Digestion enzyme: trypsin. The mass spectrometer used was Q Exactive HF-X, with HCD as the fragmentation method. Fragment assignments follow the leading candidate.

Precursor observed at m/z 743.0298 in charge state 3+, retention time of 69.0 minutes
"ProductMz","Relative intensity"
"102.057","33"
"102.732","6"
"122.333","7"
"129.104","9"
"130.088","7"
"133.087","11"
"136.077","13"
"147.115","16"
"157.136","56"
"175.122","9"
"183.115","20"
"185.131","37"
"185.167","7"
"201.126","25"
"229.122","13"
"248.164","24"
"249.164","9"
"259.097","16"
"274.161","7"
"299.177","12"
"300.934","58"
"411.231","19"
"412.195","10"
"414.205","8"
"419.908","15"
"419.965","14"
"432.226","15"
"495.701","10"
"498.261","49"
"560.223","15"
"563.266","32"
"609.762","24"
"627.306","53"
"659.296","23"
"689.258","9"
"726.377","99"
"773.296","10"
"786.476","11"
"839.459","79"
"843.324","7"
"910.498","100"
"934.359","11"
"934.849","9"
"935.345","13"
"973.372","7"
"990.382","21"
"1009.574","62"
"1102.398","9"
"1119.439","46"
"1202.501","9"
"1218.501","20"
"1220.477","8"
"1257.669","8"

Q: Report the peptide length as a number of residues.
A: Length: 20 residues.

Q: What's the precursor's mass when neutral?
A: 2226.068 Da [(m/z − 1.00728) × 3].

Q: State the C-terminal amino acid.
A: Lysine [K].

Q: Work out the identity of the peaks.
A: 147.115 y1 +K, 248.164 y2 +T, 411.231 y3 +Y, 498.261 y4 +S, 627.306 y5 +E, 726.377 y6 +V, 839.459 y7 +L, 910.498 y8 +A, 1009.574 y9 +V, 185.131 b2 +AI, 299.177 b3 +N, 414.205 b4 +D, 689.258 b6 +C[Carbamidomethyl]D, 990.382 b9 +TAE, 1119.439 b10 +E, 1218.501 b11 +V, 129.104 y1-18, 130.088 y1-17, 773.296 b7-17, 973.372 b9-17, 1102.398 b10-17, 157.136 a2, 201.126 internal-EV-28, 229.122 internal-EV, 259.097 internal-EE, 102.057 imm E, 136.077 imm Y

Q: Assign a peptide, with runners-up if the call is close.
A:
1) AINDC[Carbamidomethyl]DTAEEVVALVESYTK	0.99

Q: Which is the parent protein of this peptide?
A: Phosphoenolpyruvate-protein phosphotransferase (ptsP, A0A5F0N0H4, Carnobacterium divergens), residues 554 to 573; it is shared, with other genes numbering 1.